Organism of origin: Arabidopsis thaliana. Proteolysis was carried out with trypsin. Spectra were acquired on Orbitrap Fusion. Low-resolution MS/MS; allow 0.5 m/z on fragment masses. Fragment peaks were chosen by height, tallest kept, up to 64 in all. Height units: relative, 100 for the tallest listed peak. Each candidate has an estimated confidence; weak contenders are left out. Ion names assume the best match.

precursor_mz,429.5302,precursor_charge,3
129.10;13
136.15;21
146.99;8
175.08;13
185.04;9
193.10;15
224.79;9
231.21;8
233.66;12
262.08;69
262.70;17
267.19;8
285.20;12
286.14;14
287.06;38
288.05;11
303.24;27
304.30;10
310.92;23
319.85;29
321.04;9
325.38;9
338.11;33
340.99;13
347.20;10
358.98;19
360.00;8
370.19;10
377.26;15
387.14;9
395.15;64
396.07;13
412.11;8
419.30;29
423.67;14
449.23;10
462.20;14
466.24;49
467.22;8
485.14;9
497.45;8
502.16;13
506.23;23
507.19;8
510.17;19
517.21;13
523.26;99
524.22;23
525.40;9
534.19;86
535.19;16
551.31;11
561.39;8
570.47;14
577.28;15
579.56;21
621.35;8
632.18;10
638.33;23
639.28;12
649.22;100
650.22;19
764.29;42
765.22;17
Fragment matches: 129.10 y1-H2O; 136.15 imm Y; 262.08 y4++; 285.20 y2-H2O; 286.14 b2-H2O or y2-NH3; 303.24 y2; 319.85 y5++; 325.38 b5++; 377.26 y6++; 449.23 y3-NH3; 466.24 y3; 467.22 y3 M+1; 506.23 y4-NH3 or a4; 517.21 b4-NH3; 523.26 y4; 524.22 y4 M+1; 534.19 b4; 535.19 b4 M+1; 570.47 y9++; 621.35 y5-NH3; 638.33 y5; 639.28 y5 M+1; 649.22 b5; 650.22 b5 M+1; 764.29 b6; 765.22 b6 M+1
Suggested sequence: FRDDDDGYRK
Match confidence: confident, 99%
Elemental formula: C54H79N17O20 | Explained intensity: 57% | Bonds covered: 6 of 9 | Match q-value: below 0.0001 | Order not fixed by the main ion series: R2-D4, R9-K10